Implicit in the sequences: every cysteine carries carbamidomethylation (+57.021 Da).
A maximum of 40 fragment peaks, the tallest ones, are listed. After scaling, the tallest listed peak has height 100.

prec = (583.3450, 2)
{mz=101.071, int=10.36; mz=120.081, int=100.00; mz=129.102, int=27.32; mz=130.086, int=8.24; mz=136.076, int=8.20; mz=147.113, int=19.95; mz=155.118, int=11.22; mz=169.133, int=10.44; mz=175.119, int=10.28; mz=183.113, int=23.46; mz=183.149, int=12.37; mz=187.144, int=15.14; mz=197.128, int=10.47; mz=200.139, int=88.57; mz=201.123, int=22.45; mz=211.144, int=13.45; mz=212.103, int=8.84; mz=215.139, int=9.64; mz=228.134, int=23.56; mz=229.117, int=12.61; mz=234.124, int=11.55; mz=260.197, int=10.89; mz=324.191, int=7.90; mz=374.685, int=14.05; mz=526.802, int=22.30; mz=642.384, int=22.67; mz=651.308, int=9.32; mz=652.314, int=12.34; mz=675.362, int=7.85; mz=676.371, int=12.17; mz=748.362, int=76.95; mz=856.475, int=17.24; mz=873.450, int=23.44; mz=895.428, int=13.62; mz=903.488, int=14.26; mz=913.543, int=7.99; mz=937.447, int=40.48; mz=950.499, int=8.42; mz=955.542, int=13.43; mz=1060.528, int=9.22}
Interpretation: LPVDVPGIDIK [99%]
Mods: none
Theoretical neutral mass: 1164.6754 Da
Mass error: +0.0 ppm
Matched intensity: 21%
Backbone bonds with an ion: 6 of 10
Interpreted peaks:
y1-H2O 129.102
y1-NH3 130.086
y1 147.113
a2 183.149
b2 211.144
y2 260.197
y10^2 526.802
y6 642.384
y8 856.475
y9 955.542

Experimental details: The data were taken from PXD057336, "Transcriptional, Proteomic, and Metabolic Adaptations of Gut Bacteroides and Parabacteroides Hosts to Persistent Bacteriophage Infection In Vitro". Digestion of the proteins employed trypsin. Spectra were recorded on Orbitrap Exploris 480 using HCD fragmentation.